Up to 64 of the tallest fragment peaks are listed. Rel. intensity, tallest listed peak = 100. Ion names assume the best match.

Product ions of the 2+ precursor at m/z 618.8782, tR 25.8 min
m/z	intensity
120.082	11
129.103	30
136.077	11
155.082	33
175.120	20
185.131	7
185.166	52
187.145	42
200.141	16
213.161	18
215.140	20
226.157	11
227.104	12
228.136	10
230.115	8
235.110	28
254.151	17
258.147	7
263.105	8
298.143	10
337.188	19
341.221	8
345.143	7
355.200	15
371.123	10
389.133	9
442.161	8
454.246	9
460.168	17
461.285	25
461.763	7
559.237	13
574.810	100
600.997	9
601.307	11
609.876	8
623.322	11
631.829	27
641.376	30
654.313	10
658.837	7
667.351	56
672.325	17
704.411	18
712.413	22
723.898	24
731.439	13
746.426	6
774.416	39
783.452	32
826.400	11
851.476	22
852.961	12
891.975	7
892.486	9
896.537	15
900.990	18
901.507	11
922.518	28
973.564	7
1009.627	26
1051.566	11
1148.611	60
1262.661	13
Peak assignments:
- 175.120: y1 +R
- 641.376: y6
- 712.413: y7 +A
- 783.452: y8 +A
- 896.537: y9 +L
- 1009.627: y10 +L
- 228.136: b2 +QV
- 341.221: b3 +L
- 200.141: a2
- 609.876: precursor-H2O++
Candidates, best first:
#1 QVLLAAPLGQAR (0.99)
Chemical formula: C55H97N17O15; Theoretical neutral mass: 1235.7350 Da; Error: +5.5 ppm; Intensity explained: 15%; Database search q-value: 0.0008; Protein match: RNA-binding transcriptional accessory protein (C3Y92_09835, A0A4P6HQJ6); Position in protein: 306-317

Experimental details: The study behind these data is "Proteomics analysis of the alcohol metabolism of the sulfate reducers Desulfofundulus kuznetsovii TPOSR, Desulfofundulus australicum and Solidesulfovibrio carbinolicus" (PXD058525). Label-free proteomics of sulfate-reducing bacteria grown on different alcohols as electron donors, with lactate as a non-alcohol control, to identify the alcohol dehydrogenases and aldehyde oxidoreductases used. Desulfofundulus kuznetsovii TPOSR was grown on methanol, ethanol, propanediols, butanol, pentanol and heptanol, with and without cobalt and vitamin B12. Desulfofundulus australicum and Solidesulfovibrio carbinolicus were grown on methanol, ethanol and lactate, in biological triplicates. Sample details: material: cells; genotype: wild type; treatment: electron donor: ethanol; dose: 20 mM; medium: sulfate basal medium with cobalt and vitamin B12; time: mid-exponential phase. Digested with trypsin. Fragmentation: HCD; instrument: Orbitrap Exploris 480.